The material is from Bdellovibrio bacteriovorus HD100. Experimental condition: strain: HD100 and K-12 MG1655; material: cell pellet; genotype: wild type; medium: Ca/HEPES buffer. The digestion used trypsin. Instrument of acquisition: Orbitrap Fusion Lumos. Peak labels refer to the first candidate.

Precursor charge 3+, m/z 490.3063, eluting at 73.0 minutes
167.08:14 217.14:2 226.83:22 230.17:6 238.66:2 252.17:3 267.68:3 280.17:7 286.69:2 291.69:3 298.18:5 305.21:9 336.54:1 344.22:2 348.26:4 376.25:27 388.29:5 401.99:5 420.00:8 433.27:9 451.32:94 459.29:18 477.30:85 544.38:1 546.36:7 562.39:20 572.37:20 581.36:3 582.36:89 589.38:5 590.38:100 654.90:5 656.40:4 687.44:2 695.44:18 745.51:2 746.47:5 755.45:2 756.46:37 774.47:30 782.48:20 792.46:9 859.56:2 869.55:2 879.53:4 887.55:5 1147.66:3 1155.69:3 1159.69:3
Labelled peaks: 451.32 (y1 +K(+304.21)); 582.36 (y2 +M); 291.69 (y2(2+)); 695.44 (y3 +L); 782.48 (y4 +S); 879.53 (y5 +P); 376.25 (b1 +(+304.21)-A); 477.30 (b2 +T); 590.38 (b3 +L); 687.44 (b4 +P); 774.47 (b5 +S); 887.55 (b6 +L); 459.29 (b2-18); 572.37 (b3-18); 756.46 (b5-18); 869.55 (b6-18); 348.26 (a1); 562.39 (a3); 746.47 (a5); 280.17 (internal-LPS-18); 298.18 (internal-LPS); 305.21 (tag ion)
Peptide candidates: {"(+304.21)-ATLPSLMK(+304.21)": "99%"}
Modifications: a TMTpro tag on the N-terminus and a TMTpro tag on K8
Elemental formula: C54[13C]14H119N11[15N]4O17S
Calculated monoisotopic mass: 1467.8980 Da
Precursor error: -0.6 ppm
Share of listed intensity explained: 82%
Bonds covered: 7 of 7
Protein's organism: Bdellovibrio bacteriovorus
Order not fixed by the main ion series: none